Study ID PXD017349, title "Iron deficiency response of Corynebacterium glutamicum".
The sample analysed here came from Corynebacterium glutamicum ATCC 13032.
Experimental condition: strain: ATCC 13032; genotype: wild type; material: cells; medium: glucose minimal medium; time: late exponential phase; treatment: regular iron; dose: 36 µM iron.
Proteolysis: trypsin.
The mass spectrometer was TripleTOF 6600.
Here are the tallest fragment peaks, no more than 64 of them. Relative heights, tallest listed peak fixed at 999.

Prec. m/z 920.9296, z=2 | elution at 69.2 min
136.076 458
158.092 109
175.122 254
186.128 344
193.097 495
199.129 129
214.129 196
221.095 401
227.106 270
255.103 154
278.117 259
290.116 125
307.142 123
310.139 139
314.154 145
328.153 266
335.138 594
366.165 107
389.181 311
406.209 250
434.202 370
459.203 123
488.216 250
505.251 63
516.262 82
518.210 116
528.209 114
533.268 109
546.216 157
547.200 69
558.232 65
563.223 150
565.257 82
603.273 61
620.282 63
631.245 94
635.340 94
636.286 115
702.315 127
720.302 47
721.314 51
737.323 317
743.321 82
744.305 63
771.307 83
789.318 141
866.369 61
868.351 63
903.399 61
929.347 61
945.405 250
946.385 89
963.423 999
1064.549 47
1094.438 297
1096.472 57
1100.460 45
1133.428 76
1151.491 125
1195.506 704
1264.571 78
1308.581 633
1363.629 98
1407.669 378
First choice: GYNVVLTMPETMSNER
Certainty: 0.99
Mods: none
Chemical formula: C77H125N21O27S2
Theoretical neutral mass: 1839.8495 Da
Mass error: -2.6 ppm
Matched intensity: 58%
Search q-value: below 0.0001
Protein: Cysteine synthase (Cgl2562, Q8NML1)
Observed mass: 1839.845 Da
Order not fixed by the main ion series: G1-Y2, T7-M8, M12-R16
Marked peaks: imm Y (136.076); y1-NH3 (158.092); a2 (193.097); b2 (221.095); a3 (307.142); internal-PET-H2O (310.139); internal-PET (328.153); b3 (335.138); a4 (406.209); b4 (434.202); y4-NH3 (488.216); b5 (533.268); y5 (636.286); y6-NH3 (720.302); y6 (737.323); y7 (866.369); y8-H2O (945.405); y8-NH3 (946.385); y8 (963.423); y10 (1195.506); y11 (1308.581); y12 (1407.669)